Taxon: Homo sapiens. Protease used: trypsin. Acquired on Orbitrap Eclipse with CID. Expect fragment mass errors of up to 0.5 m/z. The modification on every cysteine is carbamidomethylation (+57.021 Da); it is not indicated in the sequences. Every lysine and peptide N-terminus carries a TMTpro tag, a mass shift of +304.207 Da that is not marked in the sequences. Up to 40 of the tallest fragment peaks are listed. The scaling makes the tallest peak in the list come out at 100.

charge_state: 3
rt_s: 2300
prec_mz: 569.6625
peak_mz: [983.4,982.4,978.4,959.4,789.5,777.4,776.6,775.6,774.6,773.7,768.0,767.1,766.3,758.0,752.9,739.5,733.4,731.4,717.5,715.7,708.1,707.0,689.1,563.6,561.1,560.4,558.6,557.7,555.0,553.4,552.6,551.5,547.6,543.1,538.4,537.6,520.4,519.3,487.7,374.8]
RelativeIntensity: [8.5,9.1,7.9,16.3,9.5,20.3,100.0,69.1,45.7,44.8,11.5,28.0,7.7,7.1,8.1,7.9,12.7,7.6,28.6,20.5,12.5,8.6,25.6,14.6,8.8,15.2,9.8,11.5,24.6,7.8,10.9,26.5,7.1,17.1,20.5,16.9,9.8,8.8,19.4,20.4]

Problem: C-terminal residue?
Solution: R, arginine.

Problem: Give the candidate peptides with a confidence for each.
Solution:
  ISSRPEGLTSTVR	0.99

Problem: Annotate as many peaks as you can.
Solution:
717.5 b11++
767.1 b12++
374.8 b4++
487.7 b6++
959.4 y9
733.4 y7
731.4 b4-NH3
758.0 b12-H2O++